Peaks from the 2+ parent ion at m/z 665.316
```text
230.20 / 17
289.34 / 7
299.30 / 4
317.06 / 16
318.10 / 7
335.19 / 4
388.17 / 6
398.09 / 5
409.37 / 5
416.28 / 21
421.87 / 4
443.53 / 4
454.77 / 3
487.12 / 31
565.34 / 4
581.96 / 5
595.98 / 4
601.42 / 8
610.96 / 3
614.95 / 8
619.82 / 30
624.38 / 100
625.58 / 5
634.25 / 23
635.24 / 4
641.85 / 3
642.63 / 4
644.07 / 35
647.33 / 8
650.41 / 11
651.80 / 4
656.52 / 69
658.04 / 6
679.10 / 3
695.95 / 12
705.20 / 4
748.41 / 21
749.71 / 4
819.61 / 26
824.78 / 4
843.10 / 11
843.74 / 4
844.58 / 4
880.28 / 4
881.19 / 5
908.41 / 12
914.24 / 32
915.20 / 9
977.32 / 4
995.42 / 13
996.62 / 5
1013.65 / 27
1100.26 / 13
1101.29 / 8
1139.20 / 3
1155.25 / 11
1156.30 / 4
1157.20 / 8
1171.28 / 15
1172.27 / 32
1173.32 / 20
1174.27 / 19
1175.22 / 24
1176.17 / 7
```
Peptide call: [TMT6plex]-SVAFNC[Carbamidomethyl]SC[Carbamidomethyl]R, probability 99%
Modified residues: a TMT 6/10/11-plex tag on the N-terminus, carbamidomethylation on C6 and carbamidomethylation on C8; Calculated monoisotopic mass: 1328.6168 Da; Backbone bonds with an ion: 8 of 8; Protein: Signal-induced proliferation-associated 1-like protein 1 (Sipa1l1, Q8C0T5); Protein positions: 894-902; Taxon: Mus musculus; Residues whose order the peaks leave open: none
Peak annotations: 656.52 -> parent-H2O++, 914.24 -> y7+, 487.12 -> b3+, 634.25 -> b4+, 748.41 -> b5+, 416.28 -> b2+, 317.06 -> b1+, 995.42 -> b7+, 695.95 -> y5+, 908.41 -> b6+, 843.10 -> y6+, 1155.25 -> b8+, 915.20 -> y7+ isotope, 388.17 -> a2+, 581.96 -> y4+, 398.09 -> b2-H2O+, 335.19 -> y2+, 977.32 -> b7-H2O+, 1156.30 -> b8+ isotope, 635.24 -> b4+ isotope, 679.10 -> y5-NH3+

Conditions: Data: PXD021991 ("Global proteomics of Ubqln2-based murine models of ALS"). The study's record names Homo sapiens and Mus musculus. Sample details: material: hippocampus; tmt channels: Ubqln2 knockout and wild type littermates mixed; method: TMT10-plex SPS-MS3, Orbitrap Fusion; fraction: 7. For digestion, trypsin was used. The data were collected using CID fragmentation. Fragment m/z values are accurate only to about 0.5.